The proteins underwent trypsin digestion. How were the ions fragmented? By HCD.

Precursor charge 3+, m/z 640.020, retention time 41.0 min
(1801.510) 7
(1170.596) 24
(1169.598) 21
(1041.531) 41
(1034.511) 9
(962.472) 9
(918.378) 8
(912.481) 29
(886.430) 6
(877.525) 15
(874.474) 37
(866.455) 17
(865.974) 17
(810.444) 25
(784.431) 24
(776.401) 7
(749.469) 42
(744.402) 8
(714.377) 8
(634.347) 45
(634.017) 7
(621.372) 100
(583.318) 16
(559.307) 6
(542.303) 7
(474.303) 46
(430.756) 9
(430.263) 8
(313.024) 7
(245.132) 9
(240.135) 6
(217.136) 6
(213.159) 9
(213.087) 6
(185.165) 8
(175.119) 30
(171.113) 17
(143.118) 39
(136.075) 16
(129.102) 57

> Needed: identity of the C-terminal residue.
Arginine, symbol R.

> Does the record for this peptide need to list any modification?
No, there is none to report.

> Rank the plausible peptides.
GLQSRIEQEQKFTVVR
Estimated confidence: 0.99
Next best: none found

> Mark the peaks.
175.12: y1+ +R
474.30: y4+ +TVV
621.37: y5+ +F
749.47: y6+ +K
877.53: y7+ +Q
810.44: y13++
874.47: y14++ +Q
583.32: y14+++
171.11: b2+ +GL
542.30: b5+ +QSR
784.43: b7+ +IE
912.48: b8+ +Q
1041.53: b9+ +E
1169.60: b10+ +Q
430.26: y7-H2O++
430.76: y7-NH3++
559.31: y9-NH3++
143.12: a2+
634.02: prec-H2O+++
634.35: prec-NH3+++
1170.60: b10+ iso1